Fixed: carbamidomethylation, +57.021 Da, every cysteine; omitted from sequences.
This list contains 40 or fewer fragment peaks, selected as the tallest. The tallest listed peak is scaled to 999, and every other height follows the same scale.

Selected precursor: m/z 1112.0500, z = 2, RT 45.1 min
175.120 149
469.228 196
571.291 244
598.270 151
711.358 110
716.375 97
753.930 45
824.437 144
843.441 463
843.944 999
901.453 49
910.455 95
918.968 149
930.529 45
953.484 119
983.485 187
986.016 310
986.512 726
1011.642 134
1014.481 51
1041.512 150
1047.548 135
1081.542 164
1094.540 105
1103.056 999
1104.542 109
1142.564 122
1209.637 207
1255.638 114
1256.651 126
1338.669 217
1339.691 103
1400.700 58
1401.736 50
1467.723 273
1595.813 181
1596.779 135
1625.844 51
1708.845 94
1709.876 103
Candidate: EKEQLQEEKQELLEYMR, 0.99
Elemental formula: C95H155N25O34S
Theoretical neutral mass: 2222.0889 Da
Intensity explained: 45%
Protein match: Calcium-binding and coiled-coil domain-containing protein 1 (CALCOCO1, Q9P1Z2)
Residues: 485-501
Measured neutral mass: 2222.085 Da
Residues whose order the peaks leave open: L5-Q6, Y15-M16
Ions assigned:
175.120 149 y1
469.228 196 y3
571.291 244 unassigned
598.270 151 y4
711.358 110 y5
716.375 97 unassigned
753.930 45 unassigned
824.437 144 y6
843.441 463 unassigned
843.944 999 unassigned
901.453 49 unassigned
910.455 95 y14-NH3++
918.968 149 y14++
930.529 45 unassigned
953.484 119 y7
983.485 187 y15++
986.016 310 unassigned
986.512 726 unassigned
1011.642 134 unassigned
1014.481 51 b8
1041.512 150 unassigned
1047.548 135 y16++
1081.542 164 y8
1094.540 105 unassigned
1103.056 999 p-H2O++
1104.542 109 unassigned
1142.564 122 b9
1209.637 207 y9
1255.638 114 unassigned
1256.651 126 unassigned
1338.669 217 y10
1339.691 103 unassigned
1400.700 58 unassigned
1401.736 50 unassigned
1467.723 273 y11
1595.813 181 unassigned
1596.779 135 unassigned
1625.844 51 b13
1708.845 94 y13
1709.876 103 unassigned

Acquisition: The sample was prepared from Homo sapiens. The protease here was trypsin. Fragmentation type: HCD.